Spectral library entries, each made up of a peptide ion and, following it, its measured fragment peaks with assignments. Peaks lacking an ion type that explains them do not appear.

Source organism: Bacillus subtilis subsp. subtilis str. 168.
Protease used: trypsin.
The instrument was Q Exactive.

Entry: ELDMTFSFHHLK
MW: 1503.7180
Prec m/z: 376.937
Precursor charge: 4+
peak_mz  height  annotation
104.053  499  imm M
110.072  2133  imm H
120.081  10000  imm F
129.102  1316  y1-H2O
130.087  1132  y1-NH3
147.113  1309  y1
207.113  2373  int FS-CO
215.139  484  a2
219.080  371  int DM-CO
223.155  441  int HL-CO
225.124  1926  b2-H2O
235.107  170  int FS
247.075  159  int DM
247.131  253  int HH-CO
251.150  1068  int HL
260.198  466  y2
267.662  299  y4++
275.126  1074  int HH
340.150  2411  b3-H2O
341.194  375  y5++
354.155  316  int SFH-H2O
358.161  1213  b3
372.167  587  int SFH
384.710  714  y6++
397.258  1107  y3
422.195  478  int FHH
458.245  378  y7++
509.224  506  int SFHH
534.314  950  y4
681.385  302  y5
768.407  671  y6
END
Reliability: confident